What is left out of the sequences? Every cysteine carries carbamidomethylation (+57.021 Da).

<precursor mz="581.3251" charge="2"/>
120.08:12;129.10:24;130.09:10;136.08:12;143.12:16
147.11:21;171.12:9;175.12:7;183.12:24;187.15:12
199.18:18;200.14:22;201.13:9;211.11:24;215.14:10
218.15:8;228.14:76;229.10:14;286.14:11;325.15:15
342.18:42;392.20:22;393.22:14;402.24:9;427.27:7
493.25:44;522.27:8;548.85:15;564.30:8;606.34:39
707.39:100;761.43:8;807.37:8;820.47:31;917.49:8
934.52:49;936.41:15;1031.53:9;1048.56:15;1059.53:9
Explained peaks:
  147.11 y1 +K
  392.20 y4 +GGM
  493.25 y5 +T
  606.34 y6 +I
  707.39 y7 +T
  820.47 y8 +L
  934.52 y9 +N
  1048.56 y10 +N
  228.14 b2 +LN
  342.18 b3 +N
  129.10 y1-H2O
  130.09 y1-NH3
  917.49 y9-NH3
  1031.53 y10-NH3
  211.11 b2-NH3
  325.15 b3-NH3
  200.14 a2
  187.15 int. LT-CO
  215.14 int. LT
  229.10 int. NN
Peptide call: LNNLTITGGMK (moderate); alternatively LNNITITGGMK (very low)
Mass alone cannot separate the I and L versions.

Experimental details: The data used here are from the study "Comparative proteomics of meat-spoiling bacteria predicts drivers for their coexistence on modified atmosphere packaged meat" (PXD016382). Recorded for this sample: material: bacterial cells; medium: meat simulation medium; time: exponential growth phase. The sample was digested using trypsin. The fragmentation method was HCD, and the measurements were made on Q Exactive HF-X.